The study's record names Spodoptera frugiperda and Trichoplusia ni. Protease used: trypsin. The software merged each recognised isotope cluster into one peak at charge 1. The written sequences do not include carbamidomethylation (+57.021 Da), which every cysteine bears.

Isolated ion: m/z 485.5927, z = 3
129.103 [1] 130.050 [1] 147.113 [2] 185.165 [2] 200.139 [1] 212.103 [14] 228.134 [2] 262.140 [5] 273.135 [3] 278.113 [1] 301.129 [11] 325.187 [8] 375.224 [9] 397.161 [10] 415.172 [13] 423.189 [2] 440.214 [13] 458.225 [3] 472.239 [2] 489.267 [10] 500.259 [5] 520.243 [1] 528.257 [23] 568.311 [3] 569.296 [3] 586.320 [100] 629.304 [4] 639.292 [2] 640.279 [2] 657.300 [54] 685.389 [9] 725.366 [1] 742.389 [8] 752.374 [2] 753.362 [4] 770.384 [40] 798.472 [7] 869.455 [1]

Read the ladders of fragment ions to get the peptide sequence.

A neutral mass of 1453.756 Da follows from the precursor at m/z 485.5927 with charge 3+.

From the C-terminus, the y series, with water plus one proton (19.018) as its origin:
y1 147.113: +128.095 = K
y2 262.140: +115.027 = D
y3 375.224: +113.084 = L/I
y4 489.267: +114.043 = N
y5 586.320: +97.053 = P
y6 685.389: +99.069 = V
y7 798.472: +113.083 = L/I
Remainder from the last y ion to MH+: 656.29 = an unassigned stretch

b series, reading in from the N-terminus, initial value a proton (1.007):
b2 301.129: +300.122 = maybe H + Y, or N + W; order not shown
b3 415.172: +114.043 = N
b4 528.257: +113.085 = L/I
b5 657.300: +129.043 = E
b6 770.384: +113.084 = L/I
b7 869.455: +99.071 = V

Partial sequence: <gap 300.122>NLELVPNLDK. I and L are not distinguished.

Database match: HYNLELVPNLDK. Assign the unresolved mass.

The gap of 300.122 is HY, calculated 300.122.
Calculated mass 1453.757 Da; observed 1453.756 Da.

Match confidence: high
Peak identities: 129.103 (y1-H2O), 147.113 (y1), 200.139 (internal-NL-CO), 212.103 (internal-PN), 228.134 (internal-NL), 262.140 (y2), 273.135 (a2), 278.113 (internal-YN), 301.129 (b2), 325.187 (internal-PNL), 375.224 (y3), 397.161 (b3-H2O), 415.172 (b3), 440.214 (internal-PNLD), 472.239 (y4-NH3), 489.267 (y4), 500.259 (a4), 520.243 (internal-YNLE), 528.257 (b4), 568.311 (y5-H2O), 569.296 (y5-NH3), 586.320 (y5), 629.304 (a5), 639.292 (b5-H2O), 640.279 (b5-NH3), 657.300 (b5), 685.389 (y6), 742.389 (a6), 752.374 (b6-H2O), 753.362 (b6-NH3), 770.384 (b6), 798.472 (y7), 869.455 (b7)